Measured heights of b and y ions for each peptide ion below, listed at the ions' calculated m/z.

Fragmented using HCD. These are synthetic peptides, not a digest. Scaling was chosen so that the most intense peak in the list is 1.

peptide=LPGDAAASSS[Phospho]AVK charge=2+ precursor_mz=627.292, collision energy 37
147.113:1.00 "y1"
211.144:0.16 "b2"
246.181:0.18 "y2"
317.218:0.08 "y3"
383.193:0.16 "b4"
525.267:0.36 "b6"
570.750:0.08 "y12^2+"
571.249:0.07 "y5"
800.355:0.10 "y8"
1043.441:0.08 "y11"

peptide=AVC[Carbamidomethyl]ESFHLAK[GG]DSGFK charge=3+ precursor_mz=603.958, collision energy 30
147.113:0.04 "y1"
171.113:0.17 "b2"
294.181:0.02 "y2"
331.143:0.04 "b3"
351.203:0.02 "y3"
438.235:0.13 "y4"
490.264:0.01 "y8^2+"
553.262:0.05 "y5"
558.793:0.08 "y9^2+"
632.328:0.05 "y10^2+"
675.844:0.18 "y11^2+"
740.365:0.19 "y12^2+"
795.400:0.06 "y6"
820.380:1.00 "y13^2+"
866.437:0.12 "y7"
869.914:0.03 "y14^2+"
979.521:0.08 "y8"
1116.580:0.05 "y9"
1350.680:0.01 "y11"

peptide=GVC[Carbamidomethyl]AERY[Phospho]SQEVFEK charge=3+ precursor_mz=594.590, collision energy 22
147.113:0.02 "y1"
157.097:0.10 "b2"
317.128:0.07 "b3"
388.165:0.01 "b4"
423.224:0.03 "y3"
458.673:0.01 "b7^2+"
502.189:0.02 "b8^2+"
522.292:0.03 "y4"
566.218:0.02 "b9^2+"
630.739:0.03 "b10^2+"
633.282:0.03 "y9^2+"
651.335:0.06 "y5"
680.274:0.01 "b11^2+"
697.803:0.09 "y10^2+"
733.322:0.37 "y11^2+"
779.393:0.03 "y6"
813.337:1.00 "y12^2+"
866.425:0.01 "y7"

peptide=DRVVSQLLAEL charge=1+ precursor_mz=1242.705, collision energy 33
272.135:0.09 "b2"
371.204:0.05 "b3"
470.272:0.06 "b4"
557.304:0.08 "b5"
685.363:0.08 "b6"
798.447:0.08 "b7"
911.531:0.07 "b8"
982.568:0.09 "b9"
1111.611:0.30 "b10"
1127.678:1.00 "y10"

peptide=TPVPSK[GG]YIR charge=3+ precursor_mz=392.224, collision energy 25
175.119:0.13 "y1"
199.108:0.20 "b2"
226.137:0.02 "y3^2+"
288.203:0.21 "y2"
298.176:0.23 "b3"
347.206:0.03 "y4^2+"
362.703:0.01 "b6^2+"
390.722:0.03 "y5^2+"
395.229:0.02 "b4"
439.248:1.00 "y6^2+"
451.266:0.59 "y3"
482.261:0.03 "b5"
488.782:0.11 "y7^2+"
537.309:0.07 "y8^2+"
693.404:0.04 "y4"
724.399:0.01 "b6"
780.436:0.11 "y5"
877.489:0.21 "y6"

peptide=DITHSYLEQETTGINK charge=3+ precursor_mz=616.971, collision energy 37
147.113:0.18 "y1"
229.118:0.11 "b2"
261.156:1.00 "y2"
266.658:0.02 "y5^2+"
359.164:0.03 "b6^2+"
374.240:0.15 "y3"
415.706:0.03 "b7^2+"
431.261:0.56 "y4"
467.225:0.36 "b4"
480.227:0.03 "b8^2+"
532.309:0.54 "y5"
554.257:0.63 "b5"
608.778:0.02 "b10^2+"
633.357:0.74 "y6"
717.320:0.68 "b6"
762.399:0.38 "y7"
830.404:0.61 "b7"
890.458:0.10 "y8"
959.447:0.35 "b8"
1019.500:0.05 "y9"
1087.505:0.07 "b9"
1216.548:0.02 "b10"

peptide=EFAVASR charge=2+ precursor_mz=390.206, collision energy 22
175.119:0.03 "y1"
216.632:0.05 "y4^2+"
252.150:0.08 "y5^2+"
262.151:0.15 "y2"
277.118:0.07 "b2"
325.685:0.02 "y6^2+"
333.188:1.00 "y3"
348.155:0.03 "b3"
432.257:0.36 "y4"
503.294:0.53 "y5"
650.362:0.02 "y6"

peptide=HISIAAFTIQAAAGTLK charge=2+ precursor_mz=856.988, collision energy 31
147.113:0.08 "y1"
251.150:1.00 "b2"
260.197:0.06 "y2"
338.182:0.15 "b3"
361.245:0.02 "y3"
418.266:0.13 "y4"
451.266:0.09 "b4"
489.303:0.11 "y5"
522.303:0.15 "b5"
560.340:0.14 "y6"
577.322:0.08 "b11^2+"
593.341:0.11 "b6"
631.377:0.17 "y7"
740.409:0.08 "b7"
759.436:0.14 "y8"
841.457:0.06 "b8"
872.520:0.10 "y9"
954.541:0.03 "b9"
973.568:0.19 "y10"
1082.599:0.03 "b10"
1120.636:0.24 "y11"
1153.636:0.03 "b11"
1191.673:0.25 "y12"
1262.710:0.34 "y13"
1375.794:0.09 "y14"
1462.826:0.59 "y15"
1575.911:0.04 "y16"

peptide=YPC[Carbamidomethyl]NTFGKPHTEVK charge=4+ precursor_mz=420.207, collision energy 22
147.113:0.03 "y1"
238.639:0.02 "y4^2+"
246.181:0.09 "y2"
261.123:0.03 "b2"
348.194:0.03 "y9^3+"
355.695:0.08 "y6^2+"
381.877:0.04 "y10^3+"
401.519:0.02 "b10^3+"
419.743:0.02 "y7^2+"
419.891:0.07 "y11^3+"
421.154:0.02 "b3"
448.253:0.36 "y8^2+"
473.235:0.14 "y12^3+"
476.271:0.03 "y4"
478.215:0.02 "b12^3+"
505.586:1.00 "y13^3+"
521.788:0.21 "y9^2+"
535.197:0.06 "b4"
572.311:0.04 "y10^2+"
601.774:0.02 "b10^2+"
629.333:0.03 "y11^2+"
636.245:0.14 "b5"
709.348:0.03 "y12^2+"
710.383:0.14 "y6"

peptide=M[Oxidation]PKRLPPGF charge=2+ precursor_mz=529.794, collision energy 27
166.086:0.03 "y1"
320.160:0.03 "y3"
370.218:0.01 "b6^2+"
407.750:0.03 "y7^2+"
417.213:0.07 "y4"
418.744:0.02 "b7^2+"
447.255:0.02 "b8^2+"
456.277:0.04 "y8^2+"
529.292:0.08 "b4"
530.297:1.00 "y5"
642.376:0.04 "b5"
686.398:0.03 "y6"
739.428:0.02 "b6"
814.493:0.02 "y7"
911.546:0.01 "y8"

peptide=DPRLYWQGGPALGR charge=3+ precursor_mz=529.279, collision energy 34
175.119:0.11 "y1"
232.140:0.13 "y2"
257.161:0.38 "y5^2+"
285.672:0.04 "y6^2+"
345.224:0.17 "y3"
416.211:0.06 "b6^2+"
416.262:0.22 "y4"
480.240:0.02 "b7^2+"
482.272:0.08 "b4"
513.314:0.50 "y5"
570.336:0.21 "y6"
627.357:1.00 "y7"
645.336:0.24 "b5"
755.416:0.12 "y8"
831.415:0.07 "b6"
941.495:0.03 "y9"
959.473:0.04 "b7"
1073.516:0.01 "b9"